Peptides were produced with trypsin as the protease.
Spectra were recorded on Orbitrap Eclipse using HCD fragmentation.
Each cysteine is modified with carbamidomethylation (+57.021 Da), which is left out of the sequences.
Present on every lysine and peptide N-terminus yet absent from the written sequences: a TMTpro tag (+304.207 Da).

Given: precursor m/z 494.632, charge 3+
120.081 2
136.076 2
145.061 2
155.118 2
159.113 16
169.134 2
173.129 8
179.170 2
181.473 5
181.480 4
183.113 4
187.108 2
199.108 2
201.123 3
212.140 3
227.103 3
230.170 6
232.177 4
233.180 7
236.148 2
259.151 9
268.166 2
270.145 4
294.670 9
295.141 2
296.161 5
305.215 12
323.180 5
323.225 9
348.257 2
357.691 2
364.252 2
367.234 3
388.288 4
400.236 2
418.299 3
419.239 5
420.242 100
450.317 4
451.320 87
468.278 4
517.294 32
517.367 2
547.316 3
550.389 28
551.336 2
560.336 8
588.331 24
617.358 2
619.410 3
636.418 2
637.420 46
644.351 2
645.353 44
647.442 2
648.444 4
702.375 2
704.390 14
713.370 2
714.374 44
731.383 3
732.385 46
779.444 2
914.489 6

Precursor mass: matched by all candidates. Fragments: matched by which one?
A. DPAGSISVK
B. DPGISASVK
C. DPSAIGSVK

A, peptide DPAGSISVK. In terms of matched b and y ions, the counts are 8 for A, 5 for B and 5 for C.

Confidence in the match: very strong
Peaks accounted for: internal-GS 145.06, internal-SV-CO 159.11, internal-SI-CO 173.13, internal-SI-H2O 183.11, internal-SV 187.11, internal-SI 201.12, whole tag 305.22, b1+ 420.24, y1+ 451.32, b2+ 517.29, y2+ 550.39, a3+ 560.34, b3+ 588.33, a4+ 617.36, y3-H2O+ 619.41, y3+ 637.42, b4+ 645.35, a5+ 704.39, b5-H2O+ 714.37, b5+ 732.39, b7-H2O+ 914.49